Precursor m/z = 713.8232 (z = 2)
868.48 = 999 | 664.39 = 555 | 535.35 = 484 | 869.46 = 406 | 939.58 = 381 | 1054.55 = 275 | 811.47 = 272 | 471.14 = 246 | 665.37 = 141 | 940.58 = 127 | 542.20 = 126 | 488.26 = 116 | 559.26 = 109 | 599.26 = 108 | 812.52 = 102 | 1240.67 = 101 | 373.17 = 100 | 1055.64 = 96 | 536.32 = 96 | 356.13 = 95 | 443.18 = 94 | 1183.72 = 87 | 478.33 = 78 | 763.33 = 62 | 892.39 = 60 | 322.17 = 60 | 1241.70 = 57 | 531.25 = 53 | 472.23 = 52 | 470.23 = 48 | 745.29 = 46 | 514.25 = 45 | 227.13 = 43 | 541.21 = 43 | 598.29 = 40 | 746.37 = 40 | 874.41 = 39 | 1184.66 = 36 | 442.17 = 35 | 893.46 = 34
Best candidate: WGEDAGFEGGVFR
Est. probability: 0.99
Close rivals: none
Modified residues: none; Chemical formula: C65H87N17O20; Calculated mass: 1425.6313 Da; Error: +0.4 ppm; Intensity explained: 91%; Bonds covered: 10 of 12; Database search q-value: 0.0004; Protein: Pyruvate dehydrogenase (Lipoamide) e1-beta chain (pdhB, Q601D8); Location: 32-44; Organism: Mesomycoplasma hyopneumoniae; Termini: one end was not made by the enzyme
Annotation: y8 868.48, y6 664.39, y5 535.35, y8 13C 869.46, y9 939.58, y10 1054.55, y7 811.47, y6 13C 665.37, y9 13C 940.58, b5-NH3 542.20, b4 488.26, b5 559.26, b6-NH3 599.26, y7 13C 812.52, y12 1240.67, b3 373.17, y10 13C 1055.64, y5 13C 536.32, b3-NH3 356.13, y11 1183.72, y4 478.33, b7 763.33, b8 892.39, y2 322.17, y12 13C 1241.70, a5 531.25, b4-H2O 470.23, b7-H2O 745.29, b2-NH3 227.13, b5-H2O 541.21, b6-H2O 598.29, b8-H2O 874.41, y11 13C 1184.66, b8 13C 893.46

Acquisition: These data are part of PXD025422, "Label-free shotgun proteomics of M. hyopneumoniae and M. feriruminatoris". The study's record names Mesomycoplasma hyopneumoniae 232 and Mycoplasma feriruminatoris. Washed cell pellets lysed in urea or SDS (FASP) buffer, reduced, alkylated, digested with Lys-C then trypsin, C18 desalted; nanoLC C18 120 min gradient on LTQ-Orbitrap Velos Pro, positive DDA top-20 CID. Experimental condition: strain: 232; material: cells; medium: Hayflick medium without glucose with 0.5% sodium pyruvate; time: 48 h growth. The peptides result from digestion with trypsin. The spectra come from LTQ Orbitrap Velos, and fragmentation was by CID. The fragment scans are low resolution (about ±0.5 m/z).